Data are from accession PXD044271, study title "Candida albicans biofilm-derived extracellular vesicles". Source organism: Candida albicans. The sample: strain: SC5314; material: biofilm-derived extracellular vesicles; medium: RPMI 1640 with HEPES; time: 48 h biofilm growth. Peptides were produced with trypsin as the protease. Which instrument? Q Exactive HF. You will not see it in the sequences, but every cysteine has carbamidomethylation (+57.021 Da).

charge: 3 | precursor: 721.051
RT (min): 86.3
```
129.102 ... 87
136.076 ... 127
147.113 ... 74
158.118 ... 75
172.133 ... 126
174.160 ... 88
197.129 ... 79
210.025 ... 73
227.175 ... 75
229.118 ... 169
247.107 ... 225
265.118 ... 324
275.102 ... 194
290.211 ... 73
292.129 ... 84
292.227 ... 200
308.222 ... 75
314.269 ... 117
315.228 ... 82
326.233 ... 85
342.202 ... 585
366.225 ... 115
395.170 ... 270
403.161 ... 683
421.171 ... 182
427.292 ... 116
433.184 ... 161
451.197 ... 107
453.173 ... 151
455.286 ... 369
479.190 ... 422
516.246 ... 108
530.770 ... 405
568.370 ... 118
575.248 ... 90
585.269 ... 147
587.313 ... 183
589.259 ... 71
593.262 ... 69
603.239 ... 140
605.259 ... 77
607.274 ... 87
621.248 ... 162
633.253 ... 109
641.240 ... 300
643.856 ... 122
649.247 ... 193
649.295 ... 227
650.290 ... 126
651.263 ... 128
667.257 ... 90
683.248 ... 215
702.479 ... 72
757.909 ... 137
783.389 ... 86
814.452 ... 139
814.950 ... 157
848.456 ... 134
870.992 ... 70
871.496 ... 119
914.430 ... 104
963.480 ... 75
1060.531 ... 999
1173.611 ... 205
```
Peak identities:
| m/z | ion |
|---|---|
| 1060.53 | y9 |
| 403.16 | b3-H2O |
| 342.20 | internal-IID |
| 530.77 | y9++ |
| 455.29 | internal-IIDL |
| 265.12 | a2 |
| 1173.61 | y10 |
| 275.10 | b2-H2O |
| 587.31 | y10++ |
| 421.17 | b3 |
| 814.95 | y14++ iso1 |
| 814.45 | y14++ |
| 757.91 | y13++ |
| 848.46 | y7 |
| 136.08 | imm Y |
| 643.86 | y11++ |
| 871.50 | y15++ iso1 |
| 516.25 | b4-H2O |
| 607.27 | y5 |
| 129.10 | y1-H2O |
| 963.48 | y8 |
| 147.11 | y1 |
| 589.26 | y5-H2O |
| 870.99 | y15++ |
Ranking:
1. EYQIIDLLLPDLKDDVMK, 0.99
Molecular formula: C98H161N21O31S
Intensity explained: 51%
Cleavages seen: 10 of 17
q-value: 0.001
Protein's organism: Candida albicans
Stretches of unproven order: E1-Q3, D6-L7, L12-K13, D14-M17